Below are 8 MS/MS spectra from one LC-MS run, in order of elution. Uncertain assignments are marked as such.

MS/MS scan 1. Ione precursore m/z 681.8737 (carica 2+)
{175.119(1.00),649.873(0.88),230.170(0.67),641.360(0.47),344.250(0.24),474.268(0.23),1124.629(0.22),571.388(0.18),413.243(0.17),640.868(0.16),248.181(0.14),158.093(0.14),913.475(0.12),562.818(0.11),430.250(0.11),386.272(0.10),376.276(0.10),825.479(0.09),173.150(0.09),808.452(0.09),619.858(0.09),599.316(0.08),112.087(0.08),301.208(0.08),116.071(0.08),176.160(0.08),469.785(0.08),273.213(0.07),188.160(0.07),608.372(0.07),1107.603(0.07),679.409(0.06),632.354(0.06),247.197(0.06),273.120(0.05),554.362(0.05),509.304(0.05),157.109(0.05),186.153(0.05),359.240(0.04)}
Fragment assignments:
175.119,y1 +R
474.268,y4 +LAD
386.272,b1 +[TMT6plex]-R
157.109,y1-H2O
158.093,y1-NH3
273.120,y2-NH3
913.475,y9-CH4SO
825.479,b6-CH4SO
1124.629,b9-CH4SO
649.873,precursor-CH4SO++
413.243,VAEL internal
112.087,immonium R-NH3
230.170,cleaved tag
Peptide matches:
* [TMT6plex]-RGM[Oxidation]VAELADR | 65%
Measured neutral mass: 1361.733 Da

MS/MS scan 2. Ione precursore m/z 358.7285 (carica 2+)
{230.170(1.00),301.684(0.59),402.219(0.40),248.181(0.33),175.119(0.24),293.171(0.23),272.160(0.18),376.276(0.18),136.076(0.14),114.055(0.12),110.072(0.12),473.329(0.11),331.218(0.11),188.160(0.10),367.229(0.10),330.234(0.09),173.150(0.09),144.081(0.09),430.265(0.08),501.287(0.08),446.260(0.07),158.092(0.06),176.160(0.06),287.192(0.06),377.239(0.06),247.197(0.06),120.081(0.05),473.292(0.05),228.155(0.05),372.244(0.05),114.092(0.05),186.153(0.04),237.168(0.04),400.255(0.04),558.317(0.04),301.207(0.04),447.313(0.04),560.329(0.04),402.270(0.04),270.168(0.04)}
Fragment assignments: nothing assigned
Peptide matches: no confident match
Measured neutral mass: 715.442 Da

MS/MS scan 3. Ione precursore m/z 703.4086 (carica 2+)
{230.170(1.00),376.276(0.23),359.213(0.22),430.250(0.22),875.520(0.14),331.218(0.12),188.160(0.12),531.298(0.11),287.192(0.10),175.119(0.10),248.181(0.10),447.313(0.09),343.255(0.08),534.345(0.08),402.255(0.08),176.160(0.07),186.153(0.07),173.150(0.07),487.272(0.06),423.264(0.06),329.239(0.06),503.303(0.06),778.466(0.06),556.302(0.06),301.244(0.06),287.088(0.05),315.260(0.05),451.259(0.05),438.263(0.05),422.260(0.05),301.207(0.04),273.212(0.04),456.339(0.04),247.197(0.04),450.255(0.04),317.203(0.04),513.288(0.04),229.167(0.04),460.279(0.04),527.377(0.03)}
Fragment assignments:
376.276,y1 +K[TMT6plex]
447.313,y2 +A
534.345,y3 +S
778.466,y5 +PF
875.520,y6 +P
438.263,y6++
359.213,b1 +[TMT6plex]-E
430.250,b2 +A
531.298,b3 +T
513.288,b3-H2O
331.218,a1
402.255,a2
503.303,a3
230.170,cleaved tag
Peptide matches:
* [TMT6plex]-EATPPFSAK[TMT6plex] | 95%
Elemental formula: C59[13C]8H106N12[15N]2O18
Intensity explained: 61%
Bonds covered: 7 of 8
Measured neutral mass: 1404.803 Da

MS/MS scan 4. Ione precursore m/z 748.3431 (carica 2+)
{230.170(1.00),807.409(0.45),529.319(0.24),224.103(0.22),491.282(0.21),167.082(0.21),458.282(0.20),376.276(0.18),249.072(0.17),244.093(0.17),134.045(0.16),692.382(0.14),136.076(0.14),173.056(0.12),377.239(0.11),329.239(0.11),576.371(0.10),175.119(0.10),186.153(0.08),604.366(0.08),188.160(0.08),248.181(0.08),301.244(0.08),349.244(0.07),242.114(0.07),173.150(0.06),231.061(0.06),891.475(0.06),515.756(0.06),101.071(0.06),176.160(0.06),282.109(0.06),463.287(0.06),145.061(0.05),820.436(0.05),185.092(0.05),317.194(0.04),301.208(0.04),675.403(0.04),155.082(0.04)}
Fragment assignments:
134.045,y1 +D
249.072,y2 +D
329.239,b1 +[TMT6plex]-V
458.282,b2 +E
529.319,b3 +A
692.382,b4 +Y
807.409,b5 +D
231.061,y2-H2O
301.244,a1
224.103,PSG-H2O internal
242.114,PSG internal
244.093,AGD internal
136.076,immonium Y
230.170,cleaved tag
Peptide matches:
* [TMT6plex]-VEAYDPSGAAGDD | 95%
Elemental formula: C60[13C]4H95N14[15N]O26
Intensity explained: 60%
Bonds covered: 7 of 12
Measured neutral mass: 1494.672 Da
Probable co-eluting peptide: [TMT6plex]-FNIAGGSNEK[TMT6plex], charge 2, m/z 747.92; its peaks: y1 376.276, b2 491.282, b3 604.366, b4 675.403, y6 820.436, y7 891.475

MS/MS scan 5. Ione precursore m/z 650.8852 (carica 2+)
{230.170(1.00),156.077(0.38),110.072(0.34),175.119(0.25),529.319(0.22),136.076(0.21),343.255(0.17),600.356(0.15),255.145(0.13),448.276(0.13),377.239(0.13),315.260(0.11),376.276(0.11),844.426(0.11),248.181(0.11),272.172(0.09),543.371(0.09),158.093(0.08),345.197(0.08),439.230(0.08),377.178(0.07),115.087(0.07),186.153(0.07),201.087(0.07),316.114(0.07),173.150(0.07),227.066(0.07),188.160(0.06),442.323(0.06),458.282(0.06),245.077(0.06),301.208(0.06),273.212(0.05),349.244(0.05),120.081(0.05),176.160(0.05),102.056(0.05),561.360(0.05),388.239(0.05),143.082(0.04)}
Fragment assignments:
175.119,y1 +R
272.172,y2 +P
343.255,b1 +[TMT6plex]-L
442.323,b2 +V
543.371,b3 +T
158.093,y1-NH3
255.145,y2-NH3
315.260,a1
230.170,cleaved tag
Peptide matches:
* [TMT6plex]-LVTIMQNPR | 65%
Measured neutral mass: 1299.756 Da
Probable co-eluting peptide: [TMT6plex]-DLAAEDAAAAETVDSDR, charge 3, m/z 650.32; its peaks: y3 377.178, b2 458.282, b3 529.319, b4 600.356, b6 844.426

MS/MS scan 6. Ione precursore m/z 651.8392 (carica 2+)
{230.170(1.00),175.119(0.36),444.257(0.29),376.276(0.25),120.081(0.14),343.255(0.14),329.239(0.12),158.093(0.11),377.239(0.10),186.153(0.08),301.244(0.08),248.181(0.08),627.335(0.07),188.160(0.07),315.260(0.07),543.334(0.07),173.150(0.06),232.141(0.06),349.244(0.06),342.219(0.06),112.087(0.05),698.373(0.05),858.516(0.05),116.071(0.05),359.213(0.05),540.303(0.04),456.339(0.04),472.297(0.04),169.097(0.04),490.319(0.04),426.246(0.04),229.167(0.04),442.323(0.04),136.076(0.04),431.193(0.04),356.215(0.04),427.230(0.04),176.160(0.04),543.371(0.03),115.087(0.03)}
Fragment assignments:
175.119,y1 +R
377.239,b1 +[TMT6plex]-F
540.303,b2 +Y
627.335,b3 +S
698.373,b4 +A
158.093,y1-NH3
349.244,a1
431.193,PAFD internal
112.087,immonium R-NH3
120.081,immonium F
136.076,immonium Y
230.170,cleaved tag
Peptide matches:
* [TMT6plex]-FYSAPAFDR | 70%
Measured neutral mass: 1301.664 Da

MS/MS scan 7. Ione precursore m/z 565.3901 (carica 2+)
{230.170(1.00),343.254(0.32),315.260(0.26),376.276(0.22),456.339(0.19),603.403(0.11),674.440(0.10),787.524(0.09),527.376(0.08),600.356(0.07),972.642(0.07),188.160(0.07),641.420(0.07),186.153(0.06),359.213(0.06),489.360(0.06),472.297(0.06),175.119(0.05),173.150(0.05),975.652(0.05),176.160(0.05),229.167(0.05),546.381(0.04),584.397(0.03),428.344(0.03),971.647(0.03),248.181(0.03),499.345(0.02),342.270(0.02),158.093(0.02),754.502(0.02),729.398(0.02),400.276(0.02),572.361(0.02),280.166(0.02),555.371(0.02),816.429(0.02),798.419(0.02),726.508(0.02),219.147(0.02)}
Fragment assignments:
376.276,y1 +K[TMT6plex]
489.360,y2 +L
546.381,y3 +G
603.403,y4 +G
674.440,y5 +A
787.524,y6 +L
343.254,b1 +[TMT6plex]-I
456.339,b2 +L
527.376,b3 +A
584.397,b4 +G
641.420,b5 +G
754.502,b6 +L
315.260,a1
428.344,a2
726.508,a6
230.170,cleaved tag
Peptide matches:
* [TMT6plex]-ILAGGLK[TMT6plex] | 90%
Elemental formula: C47[13C]8H98N10[15N]2O12
Intensity explained: 74%
Bonds covered: 6 of 6
Measured neutral mass: 1128.766 Da

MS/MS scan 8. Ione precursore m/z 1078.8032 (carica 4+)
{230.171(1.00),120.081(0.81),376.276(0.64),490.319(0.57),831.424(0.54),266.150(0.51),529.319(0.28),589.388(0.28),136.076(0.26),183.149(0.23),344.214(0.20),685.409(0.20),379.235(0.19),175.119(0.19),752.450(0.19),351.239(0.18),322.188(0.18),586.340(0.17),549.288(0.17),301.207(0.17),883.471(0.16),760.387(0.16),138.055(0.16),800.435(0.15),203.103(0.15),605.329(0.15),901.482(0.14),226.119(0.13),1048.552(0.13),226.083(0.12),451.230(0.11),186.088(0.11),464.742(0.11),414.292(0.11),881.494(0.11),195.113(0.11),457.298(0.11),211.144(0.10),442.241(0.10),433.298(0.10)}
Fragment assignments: nothing assigned
Peptide matches: no reliable match
Measured neutral mass: 4311.184 Da

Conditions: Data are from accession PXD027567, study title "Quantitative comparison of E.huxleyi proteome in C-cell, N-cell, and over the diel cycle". Sample source (organism): Emiliania huxleyi. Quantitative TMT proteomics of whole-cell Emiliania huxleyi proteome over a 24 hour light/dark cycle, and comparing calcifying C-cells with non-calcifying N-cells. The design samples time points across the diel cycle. The protease here was trypsin. MS2 spectra: HCD, acquired on Q Exactive HF.